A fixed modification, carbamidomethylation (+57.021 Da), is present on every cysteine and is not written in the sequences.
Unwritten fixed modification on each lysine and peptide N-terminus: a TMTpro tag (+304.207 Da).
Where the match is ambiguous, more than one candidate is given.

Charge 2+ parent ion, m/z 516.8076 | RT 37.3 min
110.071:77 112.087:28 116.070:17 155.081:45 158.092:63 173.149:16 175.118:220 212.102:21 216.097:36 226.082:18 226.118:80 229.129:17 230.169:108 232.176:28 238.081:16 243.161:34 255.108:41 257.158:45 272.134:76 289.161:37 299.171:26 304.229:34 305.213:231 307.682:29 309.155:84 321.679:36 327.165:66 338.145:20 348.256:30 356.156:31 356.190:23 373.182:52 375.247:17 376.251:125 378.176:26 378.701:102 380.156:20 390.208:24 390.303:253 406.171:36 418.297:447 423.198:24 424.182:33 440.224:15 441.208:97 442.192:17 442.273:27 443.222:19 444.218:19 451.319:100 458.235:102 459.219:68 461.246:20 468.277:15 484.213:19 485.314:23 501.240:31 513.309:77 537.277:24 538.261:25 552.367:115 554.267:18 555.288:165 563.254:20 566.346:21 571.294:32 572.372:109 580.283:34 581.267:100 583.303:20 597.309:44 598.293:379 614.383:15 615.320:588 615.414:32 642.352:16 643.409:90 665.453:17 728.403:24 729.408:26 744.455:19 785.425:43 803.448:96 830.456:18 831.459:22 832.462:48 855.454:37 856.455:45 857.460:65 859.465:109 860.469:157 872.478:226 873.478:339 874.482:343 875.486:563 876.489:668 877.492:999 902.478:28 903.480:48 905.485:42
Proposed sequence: IPGATNR
Confidence: 95%
Elemental formula: C38[13C]7H78N12[15N]2O13; Monoisotopic mass: 1031.6048 Da; Share of listed intensity explained: 32%; Source protein: Antithrombin-III (SERPINC1, P41361); Precursor neutral mass: 1031.601 Da; Order not shown by the fragments: P2-G3
Ions assigned: immonium R-NH3 (112.087), y1-NH3 (158.092), y1 (175.118), internal PGA (226.118), y2-NH3 (272.134), y2 (289.161), intact tag (305.213), internal PGAT (327.165), y3-NH3 (373.182), y3 (390.208), a1 (390.303), b1 (418.297), internal PGATN (441.208), y4-NH3 (444.218), y4 (461.246), y5-NH3 (501.240), b3 (572.372), y6-H2O (597.309), y6-NH3 (598.293), y6 (615.320), a4 (615.414), b4 (643.409), b5 (744.455)

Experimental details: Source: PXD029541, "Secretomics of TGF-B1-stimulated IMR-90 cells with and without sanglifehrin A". In terms of species, the sample is from Homo sapiens. Sample conditions: strain: IMR-90; material: lung fibroblast culture supernatant (secretome); method: TMT multiplexed, Orbitrap Fusion Lumos; extract: tryptic peptides. The protein sample was treated with trypsin for digestion.